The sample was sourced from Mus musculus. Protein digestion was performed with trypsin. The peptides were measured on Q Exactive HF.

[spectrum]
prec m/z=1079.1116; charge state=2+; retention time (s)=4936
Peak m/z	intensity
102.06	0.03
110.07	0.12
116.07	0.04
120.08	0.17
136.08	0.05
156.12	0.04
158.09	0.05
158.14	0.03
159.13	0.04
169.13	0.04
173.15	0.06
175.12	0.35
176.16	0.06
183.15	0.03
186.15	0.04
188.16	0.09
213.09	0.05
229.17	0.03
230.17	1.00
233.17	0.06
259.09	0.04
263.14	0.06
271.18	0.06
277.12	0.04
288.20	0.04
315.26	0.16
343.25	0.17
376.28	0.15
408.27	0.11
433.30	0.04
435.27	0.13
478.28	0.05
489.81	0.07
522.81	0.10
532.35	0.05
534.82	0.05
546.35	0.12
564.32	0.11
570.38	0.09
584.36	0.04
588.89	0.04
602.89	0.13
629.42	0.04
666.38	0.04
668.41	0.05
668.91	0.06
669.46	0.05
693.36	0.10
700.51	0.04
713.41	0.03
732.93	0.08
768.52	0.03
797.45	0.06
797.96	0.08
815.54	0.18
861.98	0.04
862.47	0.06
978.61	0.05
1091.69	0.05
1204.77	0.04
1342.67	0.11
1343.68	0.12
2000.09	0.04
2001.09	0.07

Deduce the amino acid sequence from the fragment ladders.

The precursor at m/z 1079.1116, charge 2+, has a neutral mass of 2156.209 Da.

y series (read from the C-terminus; start 19.018, water plus a proton):
y1 175.12: +156.10 = R
y2 288.20: +113.08 = L/I
y3 435.27: +147.07 = F
y4 564.32: +129.05 = E
y5 693.36: +129.04 = E
y(n) 1342.67: +649.31 = residues left unassigned
From the final y ion to the whole peptide (MH+): 814.55 = residues left unassigned

The b series is read from the N-terminus and starts from a proton (1.007):
b1 343.25: +342.24 = L/I with the terminal +229.16
b2 700.51: +357.26 = K(+229.16)
b3 815.54: +115.03 = D
b4 978.61: +163.07 = Y
b5 1091.69: +113.08 = L/I
b6 1204.77: +113.08 = L/I

Joining the ladders at b 1204.77 and y 693.36: 260.09 = perhaps E + M (order unknown)

What the steps support is [TMT6plex]-LK[TMT6plex]DYLL[260.09 Da]EEFLR; they leave the rest open. Any L could be I.

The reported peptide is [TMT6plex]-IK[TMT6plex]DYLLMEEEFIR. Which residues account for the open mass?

The gap of 260.09 is ME, calculated 260.083.
The whole peptide comes to 2156.196 Da, against 2156.209 measured.

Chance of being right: 99%
Peak assignments:
* 102.06 = imm E
* 120.08 = imm F
* 136.08 = imm Y
* 158.09 = y1-17
* 175.12 = y1
* 230.17 = tag ion
* 271.18 = y2-17
* 288.20 = y2
* 315.26 = a1
* 343.25 = b1
* 435.27 = y3
* 564.32 = y4
* 602.89 = b6(2+)
* 668.41 = b7(2+)
* 668.91 = b7(2+) iso1
* 693.36 = y5
* 700.51 = b2
* 732.93 = b8(2+)
* 797.45 = b9(2+)
* 797.96 = b9(2+) iso1
* 815.54 = b3
* 861.98 = b10(2+)
* 978.61 = b4
* 1091.69 = b5
* 1204.77 = b6
* 1342.67 = y10
* 1343.68 = y10 iso1